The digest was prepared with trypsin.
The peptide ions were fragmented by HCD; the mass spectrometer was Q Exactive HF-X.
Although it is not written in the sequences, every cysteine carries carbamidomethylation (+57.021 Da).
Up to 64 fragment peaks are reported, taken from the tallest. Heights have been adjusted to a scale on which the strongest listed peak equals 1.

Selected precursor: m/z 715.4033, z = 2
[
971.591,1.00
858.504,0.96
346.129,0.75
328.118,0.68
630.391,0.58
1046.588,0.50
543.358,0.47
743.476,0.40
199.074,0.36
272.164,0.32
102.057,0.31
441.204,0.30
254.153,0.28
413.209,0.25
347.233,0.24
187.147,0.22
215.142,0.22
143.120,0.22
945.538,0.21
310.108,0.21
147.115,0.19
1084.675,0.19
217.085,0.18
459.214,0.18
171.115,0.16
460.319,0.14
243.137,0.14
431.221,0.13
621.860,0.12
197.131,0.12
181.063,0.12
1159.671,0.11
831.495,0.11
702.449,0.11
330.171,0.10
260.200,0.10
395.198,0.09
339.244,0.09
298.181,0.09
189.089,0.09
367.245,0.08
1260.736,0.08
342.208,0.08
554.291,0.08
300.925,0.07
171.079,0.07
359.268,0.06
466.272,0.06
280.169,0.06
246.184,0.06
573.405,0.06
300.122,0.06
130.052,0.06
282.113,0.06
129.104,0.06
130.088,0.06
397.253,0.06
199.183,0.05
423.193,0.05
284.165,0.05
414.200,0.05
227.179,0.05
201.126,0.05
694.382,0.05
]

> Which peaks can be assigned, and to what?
[(147.12, "y1 +K"), (246.18, "y2 +V"), (347.23, "y3 +T"), (543.36, "y5 +PV"), (630.39, "y6 +S"), (743.48, "y7 +I"), (858.50, "y8 +D"), (971.59, "y9 +L"), (1084.68, "y10 +I"), (217.09, "b2 +ES"), (346.13, "b3 +E"), (459.21, "b4 +I"), (129.10, "y1-H2O"), (130.09, "y1-NH3"), (199.07, "b2-H2O"), (328.12, "b3-H2O"), (441.20, "b4-H2O"), (554.29, "b5-H2O"), (102.06, "a1"), (189.09, "a2"), (431.22, "a4"), (197.13, "internal-PV"), (199.18, "internal-IL-CO"), (201.13, "internal-IS"), (215.14, "internal-EI-CO"), (227.18, "internal-IL"), (243.14, "internal-EI"), (280.17, "internal-ISP-H2O"), (284.17, "internal-SPV"), (298.18, "internal-ISP"), (330.17, "internal-SEI"), (342.21, "internal-ILD"), (397.25, "internal-ISPV"), (413.21, "internal-DISP")]

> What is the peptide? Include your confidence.
1. ESEILDISPVTVK, probability 0.99
Probable co-eluting peptide: GLTLTNEEITVLK, 2+, precursor 715.92. Ions: b2 171.12, y2 260.20, b3 272.16, y3 359.27, y4 460.32, y5 573.41, y6 702.45, y7 831.50, y8 945.54, y9 1046.59, y10 1159.67